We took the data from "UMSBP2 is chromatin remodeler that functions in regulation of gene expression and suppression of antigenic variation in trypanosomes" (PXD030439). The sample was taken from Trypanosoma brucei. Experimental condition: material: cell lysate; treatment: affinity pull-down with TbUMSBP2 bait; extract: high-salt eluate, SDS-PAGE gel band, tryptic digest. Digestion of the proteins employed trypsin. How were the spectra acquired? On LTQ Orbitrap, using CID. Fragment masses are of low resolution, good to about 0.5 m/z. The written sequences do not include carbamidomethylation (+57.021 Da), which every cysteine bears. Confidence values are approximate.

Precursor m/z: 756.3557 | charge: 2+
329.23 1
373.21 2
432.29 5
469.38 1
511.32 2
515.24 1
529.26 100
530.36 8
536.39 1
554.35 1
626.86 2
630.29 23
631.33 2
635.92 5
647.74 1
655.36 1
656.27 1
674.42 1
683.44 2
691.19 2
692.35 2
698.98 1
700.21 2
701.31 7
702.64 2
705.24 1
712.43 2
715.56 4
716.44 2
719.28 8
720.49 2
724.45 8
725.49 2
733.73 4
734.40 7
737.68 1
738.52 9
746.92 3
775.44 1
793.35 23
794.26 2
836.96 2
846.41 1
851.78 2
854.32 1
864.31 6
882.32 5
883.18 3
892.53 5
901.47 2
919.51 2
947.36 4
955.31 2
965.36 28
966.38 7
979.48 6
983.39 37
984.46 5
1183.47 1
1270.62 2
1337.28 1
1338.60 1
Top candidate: AGISGM[+15.9949]SVYTPPCR (99%)
Mods: oxidation on M6
Chemical formula: C63H102N18O21S2
Matched intensity: 76%
Species: Trypanosoma brucei
Measured neutral mass: 1510.697 Da
Specificity: one end was not made by the enzyme
Order taken from the database: A1-I3, S4-M6, P12-R14
Annotated peaks:
| m/z | ion |
|---|---|
| 529.26 | y4 |
| 983.39 | b10 |
| 965.36 | b10-H2O |
| 793.35 | y6 |
| 630.29 | y5 |
| 719.28 | b8 |
| 530.36 | y4 isotope |
| 701.31 | b8-H2O |
| 966.38 | b10-H2O isotope |
| 979.48 | y8 |
| 864.31 | b9-H2O |
| 635.92 | y11 2+ |
| 882.32 | b9 |
| 432.29 | y3 |
| 984.46 | b10 isotope |
| 892.53 | y7 |
| 883.18 | b9 isotope |
| 794.26 | y6 isotope |
| 631.33 | y5 isotope |
| 683.44 | y12-H2O 2+ |
| 511.32 | y4-H2O |